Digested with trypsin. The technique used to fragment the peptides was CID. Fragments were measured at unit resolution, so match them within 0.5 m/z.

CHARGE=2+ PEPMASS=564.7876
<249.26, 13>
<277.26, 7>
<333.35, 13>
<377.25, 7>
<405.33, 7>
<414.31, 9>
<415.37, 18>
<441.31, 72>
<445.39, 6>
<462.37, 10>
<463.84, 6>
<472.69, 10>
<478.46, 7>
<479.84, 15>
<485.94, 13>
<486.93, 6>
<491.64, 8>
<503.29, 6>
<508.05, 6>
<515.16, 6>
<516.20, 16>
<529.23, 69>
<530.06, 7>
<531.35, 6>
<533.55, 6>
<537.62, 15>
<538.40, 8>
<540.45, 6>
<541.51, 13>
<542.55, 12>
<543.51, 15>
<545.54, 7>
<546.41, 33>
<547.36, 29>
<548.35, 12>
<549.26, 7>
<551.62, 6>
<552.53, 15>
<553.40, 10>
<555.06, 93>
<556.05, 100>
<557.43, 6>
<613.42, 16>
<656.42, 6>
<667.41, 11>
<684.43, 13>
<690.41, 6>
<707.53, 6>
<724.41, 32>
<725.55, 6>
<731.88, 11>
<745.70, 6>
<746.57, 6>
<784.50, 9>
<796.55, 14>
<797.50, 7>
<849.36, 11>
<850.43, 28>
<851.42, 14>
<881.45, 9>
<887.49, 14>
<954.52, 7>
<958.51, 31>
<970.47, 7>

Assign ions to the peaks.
{"333.35": "y3", "462.37": "y4", "724.41": "y6", "887.49": "y7", "958.51": "y8", "479.84": "y8^2", "529.23": "y9^2", "405.33": "b4", "667.41": "b6", "796.55": "b7", "954.52": "b9", "377.25": "a4", "556.05": "prec-H2O^2", "725.55": "y6 iso1", "797.50": "b7 iso1"}

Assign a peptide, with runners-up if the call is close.
* AVAYYVESAR (prob. 0.99)

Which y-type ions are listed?
y3, y4, y6, y7, y8 and y9.

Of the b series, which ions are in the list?
b4, b6, b7 and b9.

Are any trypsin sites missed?
No site was missed.

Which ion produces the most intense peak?
Peak at m/z 556.05, assigned prec-H2O^2: the whole peptide after loss of water.